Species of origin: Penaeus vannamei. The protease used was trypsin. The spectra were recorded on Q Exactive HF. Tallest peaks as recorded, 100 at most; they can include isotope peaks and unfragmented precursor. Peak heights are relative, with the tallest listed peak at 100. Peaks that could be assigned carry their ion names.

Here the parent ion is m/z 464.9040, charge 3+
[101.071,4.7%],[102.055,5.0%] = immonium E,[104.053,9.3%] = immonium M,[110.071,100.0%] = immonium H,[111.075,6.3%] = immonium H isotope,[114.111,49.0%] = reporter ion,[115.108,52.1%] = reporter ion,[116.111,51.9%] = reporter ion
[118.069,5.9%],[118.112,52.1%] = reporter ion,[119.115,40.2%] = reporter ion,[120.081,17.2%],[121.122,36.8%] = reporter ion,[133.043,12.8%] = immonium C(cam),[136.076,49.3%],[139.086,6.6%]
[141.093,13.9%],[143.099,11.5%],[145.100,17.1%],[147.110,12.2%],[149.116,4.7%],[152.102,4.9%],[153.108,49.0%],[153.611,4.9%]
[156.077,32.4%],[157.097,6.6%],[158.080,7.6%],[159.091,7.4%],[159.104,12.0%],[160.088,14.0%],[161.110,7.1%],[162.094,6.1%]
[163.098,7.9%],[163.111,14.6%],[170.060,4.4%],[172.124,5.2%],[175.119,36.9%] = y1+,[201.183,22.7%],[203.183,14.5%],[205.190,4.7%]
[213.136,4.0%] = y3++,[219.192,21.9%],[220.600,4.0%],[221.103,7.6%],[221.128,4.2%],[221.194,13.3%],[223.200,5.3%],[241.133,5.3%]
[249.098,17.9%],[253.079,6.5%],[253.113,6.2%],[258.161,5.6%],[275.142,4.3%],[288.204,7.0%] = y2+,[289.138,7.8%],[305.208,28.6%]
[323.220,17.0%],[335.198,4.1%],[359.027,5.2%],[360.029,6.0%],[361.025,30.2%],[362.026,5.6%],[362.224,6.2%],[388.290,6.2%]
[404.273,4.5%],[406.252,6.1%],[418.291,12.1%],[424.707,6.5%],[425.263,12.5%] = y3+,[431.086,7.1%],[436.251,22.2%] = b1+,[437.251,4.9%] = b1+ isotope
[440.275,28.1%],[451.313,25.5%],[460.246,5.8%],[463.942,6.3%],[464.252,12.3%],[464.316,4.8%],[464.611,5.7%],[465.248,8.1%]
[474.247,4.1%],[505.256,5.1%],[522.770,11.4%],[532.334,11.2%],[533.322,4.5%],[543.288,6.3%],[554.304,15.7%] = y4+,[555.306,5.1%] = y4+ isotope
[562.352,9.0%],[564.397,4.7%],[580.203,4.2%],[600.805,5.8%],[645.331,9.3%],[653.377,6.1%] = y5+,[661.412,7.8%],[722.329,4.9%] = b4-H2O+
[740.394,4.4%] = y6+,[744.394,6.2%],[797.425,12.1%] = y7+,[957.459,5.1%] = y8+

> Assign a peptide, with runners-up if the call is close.
(+304.21)-MC(+57.02)GSVEHLR [0.99]

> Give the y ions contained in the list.
y1, y2, y3, y4, y5, y6, y7 and y8.

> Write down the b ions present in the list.
b1.

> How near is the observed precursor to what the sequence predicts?
From the calculated m/z, 464.9058, an error of -3.9 ppm follows.